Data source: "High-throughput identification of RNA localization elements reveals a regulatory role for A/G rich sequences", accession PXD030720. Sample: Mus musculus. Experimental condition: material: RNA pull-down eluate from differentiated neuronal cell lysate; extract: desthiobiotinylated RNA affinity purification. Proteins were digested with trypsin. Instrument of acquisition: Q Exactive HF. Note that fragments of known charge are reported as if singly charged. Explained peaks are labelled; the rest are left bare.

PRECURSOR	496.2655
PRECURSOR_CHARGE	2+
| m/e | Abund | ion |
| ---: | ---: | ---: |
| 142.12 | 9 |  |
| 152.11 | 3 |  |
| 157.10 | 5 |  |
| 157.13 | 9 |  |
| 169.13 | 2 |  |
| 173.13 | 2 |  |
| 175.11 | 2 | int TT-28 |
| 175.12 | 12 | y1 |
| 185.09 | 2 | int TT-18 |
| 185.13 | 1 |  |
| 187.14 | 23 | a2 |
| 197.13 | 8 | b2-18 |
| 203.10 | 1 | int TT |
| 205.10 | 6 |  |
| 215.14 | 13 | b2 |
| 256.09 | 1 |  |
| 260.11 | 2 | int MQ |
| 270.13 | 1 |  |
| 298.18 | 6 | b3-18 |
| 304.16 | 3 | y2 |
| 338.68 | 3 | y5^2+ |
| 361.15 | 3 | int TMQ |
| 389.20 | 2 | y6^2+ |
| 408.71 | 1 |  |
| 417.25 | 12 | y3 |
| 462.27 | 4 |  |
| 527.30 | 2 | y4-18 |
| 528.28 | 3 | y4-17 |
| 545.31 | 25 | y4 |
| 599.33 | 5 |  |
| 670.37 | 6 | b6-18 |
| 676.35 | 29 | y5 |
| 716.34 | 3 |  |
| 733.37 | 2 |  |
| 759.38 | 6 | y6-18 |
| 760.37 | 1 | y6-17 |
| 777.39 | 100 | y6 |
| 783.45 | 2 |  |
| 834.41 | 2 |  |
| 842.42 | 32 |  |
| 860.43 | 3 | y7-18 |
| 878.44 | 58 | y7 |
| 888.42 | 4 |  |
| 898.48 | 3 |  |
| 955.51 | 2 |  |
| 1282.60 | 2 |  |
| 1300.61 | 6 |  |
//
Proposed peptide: ITTMQLER, secure, 99%
Modifications: none
Monoisotopic mass: 990.5168 Da
Intensity explained: 75%
Bond coverage: 7 of 7
Protein match: Eukaryotic translation initiation factor 3 subunit A (Eif3a, P23116)
Organism: Mus musculus
Order not shown by the fragments: none